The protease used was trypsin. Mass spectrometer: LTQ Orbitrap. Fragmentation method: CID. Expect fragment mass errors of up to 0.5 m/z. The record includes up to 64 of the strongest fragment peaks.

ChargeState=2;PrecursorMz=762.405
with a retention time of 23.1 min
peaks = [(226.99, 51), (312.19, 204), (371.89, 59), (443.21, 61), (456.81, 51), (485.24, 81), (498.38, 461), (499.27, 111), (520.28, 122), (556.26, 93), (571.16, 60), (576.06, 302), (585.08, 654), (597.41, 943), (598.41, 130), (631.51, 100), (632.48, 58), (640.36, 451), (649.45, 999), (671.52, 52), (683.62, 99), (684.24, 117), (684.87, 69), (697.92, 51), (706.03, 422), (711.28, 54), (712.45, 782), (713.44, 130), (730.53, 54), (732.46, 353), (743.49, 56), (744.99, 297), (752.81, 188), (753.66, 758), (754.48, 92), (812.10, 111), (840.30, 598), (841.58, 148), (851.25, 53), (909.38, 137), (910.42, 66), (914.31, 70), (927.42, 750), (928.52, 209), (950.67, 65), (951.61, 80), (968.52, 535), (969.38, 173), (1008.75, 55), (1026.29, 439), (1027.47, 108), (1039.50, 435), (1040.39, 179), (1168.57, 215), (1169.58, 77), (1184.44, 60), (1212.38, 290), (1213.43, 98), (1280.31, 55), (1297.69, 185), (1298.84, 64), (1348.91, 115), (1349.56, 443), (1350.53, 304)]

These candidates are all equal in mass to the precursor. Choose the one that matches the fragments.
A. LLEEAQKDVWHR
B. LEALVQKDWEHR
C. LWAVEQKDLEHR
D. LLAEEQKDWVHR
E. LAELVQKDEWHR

A. b and y ions with a match: 22 for A, 5 for B, 4 for C, 16 for D and 7 for E.

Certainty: 0.99
Fragment ions:
649.45: y10++
597.41: y4+
712.45: y5+
753.66: p-H2O++
927.42: b8+
585.08: y9++
840.30: y6+
968.52: y7+
498.38: y3+
1349.56: b11+
1026.29: b9+
1039.50: y8+
706.03: y11++
1350.53: b11+ isotope
1212.38: b10+
1168.57: y9+
928.52: b8+ isotope
312.19: y2+
1297.69: y10+
1040.39: y8+ isotope
969.38: y7+ isotope
909.38: b8-H2O+
598.41: y4+ isotope
713.44: y5+ isotope
520.28: y8++
684.24: b6+
499.27: y3+ isotope
1027.47: b9+ isotope
1213.43: b10+ isotope
556.26: b5+
485.24: b4+
951.61: y7-NH3+
1169.58: y9+ isotope
950.67: y7-H2O+
1298.84: y10+ isotope
226.99: b2+